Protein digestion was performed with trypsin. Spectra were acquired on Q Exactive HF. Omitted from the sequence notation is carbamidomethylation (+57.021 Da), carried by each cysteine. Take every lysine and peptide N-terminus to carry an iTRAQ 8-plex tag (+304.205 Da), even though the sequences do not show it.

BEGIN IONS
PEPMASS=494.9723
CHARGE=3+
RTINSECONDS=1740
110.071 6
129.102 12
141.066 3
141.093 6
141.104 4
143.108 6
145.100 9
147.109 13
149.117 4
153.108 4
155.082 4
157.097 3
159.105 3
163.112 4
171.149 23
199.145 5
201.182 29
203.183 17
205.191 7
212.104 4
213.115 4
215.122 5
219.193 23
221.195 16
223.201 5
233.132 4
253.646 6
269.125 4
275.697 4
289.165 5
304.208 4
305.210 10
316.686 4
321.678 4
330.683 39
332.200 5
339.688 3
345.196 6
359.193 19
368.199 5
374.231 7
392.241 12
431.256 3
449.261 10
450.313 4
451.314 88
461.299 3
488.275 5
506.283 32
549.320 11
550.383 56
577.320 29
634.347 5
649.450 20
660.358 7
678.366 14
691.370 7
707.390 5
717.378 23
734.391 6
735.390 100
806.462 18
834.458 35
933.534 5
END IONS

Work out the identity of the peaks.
{"451.314": "y1 +K", "550.383": "y2 +V", "275.697": "y2²⁺", "649.450": "y3 +V", "392.241": "b1 +S", "449.261": "b2 +G", "506.283": "b3 +G", "577.320": "b4 +A", "678.366": "b5 +T", "735.390": "b6 +G", "834.458": "b7 +V", "431.256": "b2-H2O", "488.275": "b3-H2O", "660.358": "b5-H2O", "717.378": "b6-H2O", "707.390": "a6", "806.462": "a7", "129.102": "int GV-CO", "157.097": "int GV", "305.210": "cleaved tag"}

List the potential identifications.
SGGATGVVVK
Posterior probability: 0.99